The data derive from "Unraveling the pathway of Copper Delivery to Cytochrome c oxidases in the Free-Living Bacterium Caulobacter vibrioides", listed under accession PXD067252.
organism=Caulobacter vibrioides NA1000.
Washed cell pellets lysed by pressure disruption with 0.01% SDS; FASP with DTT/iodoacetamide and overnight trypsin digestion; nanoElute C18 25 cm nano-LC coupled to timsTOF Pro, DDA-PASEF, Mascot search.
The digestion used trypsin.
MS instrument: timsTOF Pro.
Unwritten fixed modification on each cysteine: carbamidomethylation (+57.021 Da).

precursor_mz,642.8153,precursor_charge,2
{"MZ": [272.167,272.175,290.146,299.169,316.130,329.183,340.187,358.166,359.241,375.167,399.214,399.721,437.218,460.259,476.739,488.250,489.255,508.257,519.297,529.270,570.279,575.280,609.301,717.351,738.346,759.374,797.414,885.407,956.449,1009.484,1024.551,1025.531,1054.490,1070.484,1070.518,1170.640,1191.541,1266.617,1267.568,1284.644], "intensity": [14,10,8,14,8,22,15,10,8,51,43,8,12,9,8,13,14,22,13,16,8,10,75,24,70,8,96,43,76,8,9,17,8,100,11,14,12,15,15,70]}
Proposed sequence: TLNAFETAFDR
Estimated confidence: almost certain, 99%
Competing matches: none found
Mods: none
Monoisotopic mass: 1283.6146 Da
Precursor mass error: +1.1 ppm
Intensity explained: 45%
Bonds covered: 8 of 10
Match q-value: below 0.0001
Taxon: Caulobacter vibrioides
Explained peaks:
y2+	290.15
b3+	329.18
y3+	437.22
y4+	508.26
b5-H2O+	529.27
y5+	609.30
y6+	738.35
b7-H2O+	759.37
y7+	885.41
y8+	956.45
y9+	1070.48